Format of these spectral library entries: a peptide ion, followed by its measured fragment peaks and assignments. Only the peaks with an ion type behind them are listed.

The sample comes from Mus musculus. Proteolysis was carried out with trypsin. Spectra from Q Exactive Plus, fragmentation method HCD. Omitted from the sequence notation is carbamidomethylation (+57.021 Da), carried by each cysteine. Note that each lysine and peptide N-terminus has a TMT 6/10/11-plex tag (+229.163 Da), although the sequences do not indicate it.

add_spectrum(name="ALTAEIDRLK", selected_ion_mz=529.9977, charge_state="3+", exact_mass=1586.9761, mass=[102.055,230.169,273.211,301.206,323.233,376.274,414.290,437.288,489.359,515.335,550.317,586.375,598.349,715.421,743.459,943.523], I=[28,100,11,21,49,87,12,22,21,12,11,20,11,45,11,11], assignment=["imm E","intact tag","a1","b1","y3(2+)","y1","b2","y5(2+)","y2","b3","b8(2+)","b4","b9-NH3(2+)","b5","y4-NH3","b7"])
Certainty: firm, 99%